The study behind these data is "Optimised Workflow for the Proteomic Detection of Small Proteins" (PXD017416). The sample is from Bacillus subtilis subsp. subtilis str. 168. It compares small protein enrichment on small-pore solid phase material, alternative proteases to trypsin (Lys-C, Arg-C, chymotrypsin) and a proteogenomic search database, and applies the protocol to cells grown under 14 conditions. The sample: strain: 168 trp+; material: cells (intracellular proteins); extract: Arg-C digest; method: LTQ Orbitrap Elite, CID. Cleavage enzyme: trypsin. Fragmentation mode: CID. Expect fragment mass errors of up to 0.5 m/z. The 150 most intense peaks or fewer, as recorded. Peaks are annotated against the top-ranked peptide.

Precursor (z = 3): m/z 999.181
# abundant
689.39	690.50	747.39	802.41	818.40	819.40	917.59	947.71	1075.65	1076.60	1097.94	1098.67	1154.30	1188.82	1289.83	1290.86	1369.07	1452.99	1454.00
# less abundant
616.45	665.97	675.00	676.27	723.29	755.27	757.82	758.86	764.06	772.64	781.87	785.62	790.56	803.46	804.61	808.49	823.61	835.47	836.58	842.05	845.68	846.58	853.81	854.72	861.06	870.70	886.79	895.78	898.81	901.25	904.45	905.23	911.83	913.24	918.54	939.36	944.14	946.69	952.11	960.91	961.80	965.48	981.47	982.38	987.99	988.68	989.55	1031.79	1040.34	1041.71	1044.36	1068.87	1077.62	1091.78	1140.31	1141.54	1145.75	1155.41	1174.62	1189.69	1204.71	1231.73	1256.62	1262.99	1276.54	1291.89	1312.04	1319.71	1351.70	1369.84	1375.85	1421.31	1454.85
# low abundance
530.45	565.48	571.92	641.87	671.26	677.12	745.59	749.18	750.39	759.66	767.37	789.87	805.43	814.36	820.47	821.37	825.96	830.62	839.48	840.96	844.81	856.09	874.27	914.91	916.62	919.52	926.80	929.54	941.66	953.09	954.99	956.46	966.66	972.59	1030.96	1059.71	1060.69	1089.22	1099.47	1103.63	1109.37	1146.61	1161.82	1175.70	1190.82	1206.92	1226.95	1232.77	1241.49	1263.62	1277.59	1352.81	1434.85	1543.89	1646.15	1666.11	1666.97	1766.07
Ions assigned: {"689.39": "y_6", "802.41": "y_7 +L", "917.59": "y_8 +D", "988.68": "y_9 +A", "1075.65": "y_10 +S", "1188.82": "y_11 +I", "1452.99": "y_13 +YT", "1666.11": "y_15 +NV", "676.27": "b_5", "747.39": "b_6 +A", "818.40": "b_7 +A", "1059.71": "b_9 +KL", "1231.73": "b_11 +GD", "616.45": "b_11(2+)", "665.97": "b_12(2+) +V", "1543.89": "b_14 +NV", "772.64": "b_14(2+)", "904.45": "b_16(2+) +YT", "1040.34": "b_19(2+) +ISA", "1097.94": "b_20(2+) +D", "1154.30": "b_21(2+) +L", "1276.54": "b_23(2+) +PF", "1312.04": "b_24(2+) +A", "1375.85": "b_25(2+) +Q", "929.54": "b_8-NH3", "1098.67": "b_10-H2O", "530.45": "b_9(2+) or b_4-NH3", "1289.83": "y_12 or y_24(2+)", "677.12": "b_5+i", "690.50": "y_6+i", "803.46": "y_7+i", "819.40": "b_7+i", "918.54": "y_8+i", "1076.60": "y_10+i", "1099.47": "b_10-H2O+i", "1189.69": "y_11+i", "1232.77": "b_11+i", "1454.00": "y_13+i", "1666.97": "y_15+i"}
Call: RFNEEAAKLGDVNVYTISADLPFAQAR (prob. 99%)
PTMs: none
Calculated monoisotopic mass: 2994.5199 Da
Cleavages seen: 16 of 26
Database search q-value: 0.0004
Protein match: Thiol peroxidase (tpx, P80864)
Location: 66-92
Species: Bacillus subtilis
Observed mass: 2994.521 Da